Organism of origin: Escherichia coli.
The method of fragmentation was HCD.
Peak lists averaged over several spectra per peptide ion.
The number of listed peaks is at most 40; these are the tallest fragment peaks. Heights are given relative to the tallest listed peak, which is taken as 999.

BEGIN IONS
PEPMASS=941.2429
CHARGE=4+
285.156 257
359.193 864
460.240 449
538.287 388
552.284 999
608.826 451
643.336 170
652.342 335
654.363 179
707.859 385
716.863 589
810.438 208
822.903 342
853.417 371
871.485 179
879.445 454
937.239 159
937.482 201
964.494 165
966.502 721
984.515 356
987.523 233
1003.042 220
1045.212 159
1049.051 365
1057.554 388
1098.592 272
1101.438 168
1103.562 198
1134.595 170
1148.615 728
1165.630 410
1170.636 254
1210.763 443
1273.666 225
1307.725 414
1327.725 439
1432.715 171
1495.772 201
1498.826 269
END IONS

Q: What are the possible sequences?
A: LDRPQNELHLSEPDLPLWLSTHLADIQAVTPDK - secure, 99%

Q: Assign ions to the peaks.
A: [(359.19, "y3"), (460.24, "y4"), (552.28, "b9++"), (608.83, "b10++"), (643.34, "b11-H2O++"), (652.34, "b11++"), (707.86, "b12-H2O++"), (716.86, "b12++"), (822.90, "b14++"), (853.42, "b7"), (871.49, "y8"), (879.45, "b15++"), (964.49, "b25+++"), (966.50, "b8"), (984.52, "b17++"), (1003.04, "y18++"), (1057.55, "y10"), (1103.56, "b9"), (1165.63, "y21++"), (1170.64, "y11"), (1273.67, "y23++"), (1432.72, "b12"), (1495.77, "y14")]

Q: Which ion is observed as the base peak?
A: m/z 552.284 is labelled b9++, which refers to the first 9 residues (LDRPQNELH), charge 2+.

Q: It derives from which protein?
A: Sensor protein RstB (rstB, P18392), residues 268 to 300.

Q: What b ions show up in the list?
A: b7, b8, b9, b10, b11, b12, b14, b15, b17 and b25.